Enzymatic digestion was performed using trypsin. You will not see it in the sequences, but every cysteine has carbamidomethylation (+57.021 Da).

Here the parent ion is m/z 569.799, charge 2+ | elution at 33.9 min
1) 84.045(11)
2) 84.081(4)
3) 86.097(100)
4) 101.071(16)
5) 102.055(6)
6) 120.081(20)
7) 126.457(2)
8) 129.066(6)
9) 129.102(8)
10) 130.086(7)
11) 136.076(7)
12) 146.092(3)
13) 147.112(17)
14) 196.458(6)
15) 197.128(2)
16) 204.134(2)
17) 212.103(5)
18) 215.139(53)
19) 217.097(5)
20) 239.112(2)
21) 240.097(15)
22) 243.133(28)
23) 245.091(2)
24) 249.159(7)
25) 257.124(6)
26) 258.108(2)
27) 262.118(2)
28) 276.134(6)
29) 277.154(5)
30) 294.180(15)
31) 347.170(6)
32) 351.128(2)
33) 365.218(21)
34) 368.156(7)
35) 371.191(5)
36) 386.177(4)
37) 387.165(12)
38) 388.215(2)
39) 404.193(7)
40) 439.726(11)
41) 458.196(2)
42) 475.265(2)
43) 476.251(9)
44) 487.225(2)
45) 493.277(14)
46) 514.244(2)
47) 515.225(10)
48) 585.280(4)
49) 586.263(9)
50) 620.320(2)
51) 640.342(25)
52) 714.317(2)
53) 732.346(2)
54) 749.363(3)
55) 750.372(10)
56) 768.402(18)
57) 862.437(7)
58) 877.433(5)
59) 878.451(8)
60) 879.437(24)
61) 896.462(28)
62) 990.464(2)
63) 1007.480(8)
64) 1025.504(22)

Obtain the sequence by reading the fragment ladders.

Neutral precursor mass: 1137.583 Da, from m/z 569.799 at charge 2+.

For the y series, read from the C-terminus and start from water plus a proton (19.018):
y1 147.112: +128.094 = K
y2 294.180: +147.068 = F
y3 365.218: +71.038 = A
y4 493.277: +128.059 = Q
y5 640.342: +147.065 = F
y6 768.402: +128.060 = Q
y7 896.462: +128.060 = Q
y8 1025.504: +129.042 = E
The whole peptide (MH+) lies 113.09 above the last y ion, matching L/I

b series, N-terminal end first, starting from the mass of a proton (1.007):
b2 243.133: +242.126 = maybe E + L/I, or K + N; order not shown
b3 371.191: +128.058 = Q

Matched peptide: IEQQFQAFK. Calculated mass: 1137.582 Da. Caveat: nothing in these steps tells L from I.

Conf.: 0.99
Ions assigned: immonium L/I = 86.10, a(2) = 215.14, b(2) = 243.13, y(7) = 896.46, y(5) = 640.34, y(7)-17 = 879.44, y(8) = 1025.50, y(3) = 365.22, immonium F = 120.08, y(6) = 768.40, y(1) = 147.11, immonium Q = 101.07, int. EQ-18 = 240.10, y(2) = 294.18, y(4) = 493.28, immonium E-18 = 84.05, y(4)-17 = 476.25, y(1)-18 = 129.10, int. QQF = 404.19, y(1)-17 = 130.09, immonium E = 102.06, int. QF = 276.13, int. FQA = 347.17, int. QQ = 257.12, b(3) = 371.19, y(2)-17 = 277.15, immonium K-17 = 84.08, int. EQ = 258.11, y(4)-18 = 475.27